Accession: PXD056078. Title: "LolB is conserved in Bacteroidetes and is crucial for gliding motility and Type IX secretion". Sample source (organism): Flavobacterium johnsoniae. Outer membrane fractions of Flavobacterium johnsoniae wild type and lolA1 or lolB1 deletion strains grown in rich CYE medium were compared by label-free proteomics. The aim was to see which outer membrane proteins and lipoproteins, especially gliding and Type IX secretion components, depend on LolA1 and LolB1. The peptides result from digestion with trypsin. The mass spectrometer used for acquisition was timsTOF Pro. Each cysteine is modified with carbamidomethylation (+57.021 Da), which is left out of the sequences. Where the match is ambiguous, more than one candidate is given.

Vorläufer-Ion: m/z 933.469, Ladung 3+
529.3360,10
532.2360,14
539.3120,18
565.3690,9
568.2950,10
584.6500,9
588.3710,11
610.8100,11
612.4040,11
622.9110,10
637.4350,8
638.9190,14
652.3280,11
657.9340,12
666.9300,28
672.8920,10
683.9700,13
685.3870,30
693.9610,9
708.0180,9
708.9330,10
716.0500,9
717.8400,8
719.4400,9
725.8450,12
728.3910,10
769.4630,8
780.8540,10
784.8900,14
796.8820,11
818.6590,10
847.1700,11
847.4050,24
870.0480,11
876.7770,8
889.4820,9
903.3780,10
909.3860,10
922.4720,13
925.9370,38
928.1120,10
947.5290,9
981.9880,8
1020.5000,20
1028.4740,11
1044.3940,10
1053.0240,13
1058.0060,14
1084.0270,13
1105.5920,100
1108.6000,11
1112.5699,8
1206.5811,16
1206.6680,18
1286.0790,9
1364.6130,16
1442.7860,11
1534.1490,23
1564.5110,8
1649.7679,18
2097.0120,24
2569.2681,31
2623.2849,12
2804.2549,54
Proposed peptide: TQITLQGDYLSADWTPDFGTGIIGTK
Assignment confidence: weak, 60%
Lower-ranked matches: anything else - weak, 40%
Neutral mass: 2797.385 Da
Identified fragments:
588.3710 → y6
685.3870 → b6
1020.5000 → b9
1105.5920 → y11
2569.2681 → y24